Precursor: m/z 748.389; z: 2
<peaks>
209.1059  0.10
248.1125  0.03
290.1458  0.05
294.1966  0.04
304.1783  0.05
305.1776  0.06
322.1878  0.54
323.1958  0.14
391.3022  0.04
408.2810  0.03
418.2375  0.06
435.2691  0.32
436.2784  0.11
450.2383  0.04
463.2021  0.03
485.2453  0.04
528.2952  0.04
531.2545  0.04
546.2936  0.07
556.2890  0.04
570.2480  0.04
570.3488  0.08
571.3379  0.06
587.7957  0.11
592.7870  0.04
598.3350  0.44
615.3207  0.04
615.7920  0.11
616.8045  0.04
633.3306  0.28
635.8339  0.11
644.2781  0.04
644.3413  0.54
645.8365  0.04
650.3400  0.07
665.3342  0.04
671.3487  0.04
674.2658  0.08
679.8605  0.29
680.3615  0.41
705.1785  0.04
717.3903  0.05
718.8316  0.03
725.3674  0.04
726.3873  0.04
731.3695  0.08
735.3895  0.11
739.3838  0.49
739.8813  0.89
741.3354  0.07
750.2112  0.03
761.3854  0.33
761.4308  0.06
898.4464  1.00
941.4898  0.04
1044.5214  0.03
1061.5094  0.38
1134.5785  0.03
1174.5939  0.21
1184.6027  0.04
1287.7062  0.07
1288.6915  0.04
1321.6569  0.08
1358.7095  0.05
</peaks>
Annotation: y7 at 898.4464, prec-NH3++ at 739.8813, b3 at 322.1878, y10++ at 644.3413, prec-H2O++ at 739.3838, b5 at 598.3350, y11++ isotope at 680.3615, y8 at 1061.5094, y6 at 761.3854, b4 at 435.2691, y11++ at 679.8605, y5 at 633.3306, y9 at 1174.5939, y9++ at 587.7957, y10-NH3++ at 635.8339, b6 at 735.3895, b2 at 209.1059, b11 at 1321.6569, y4 at 546.2936, y3 at 418.2375, b3-H2O at 304.1783, b6-H2O at 717.3903, y11 at 1358.7095, y2 at 290.1458, y8++ at 531.2545, y11-NH3++ at 671.3487, y4-H2O at 528.2952, a3 at 294.1966, y5-H2O at 615.3207
First choice: HAILYHQSQKDR (almost certain)
Modifications: none; Calculated monoisotopic mass: 1494.7692 Da; Matched intensity: 80%; Residues whose order the peaks leave open: none

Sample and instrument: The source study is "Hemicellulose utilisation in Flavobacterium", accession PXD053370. The sample was taken from Flavobacterium sp. F52. The sample: strain: DSM2064 (UW101); material: whole cells; medium: minimal A medium with glucose. Proteins were digested with trypsin. The instrument was Orbitrap Fusion.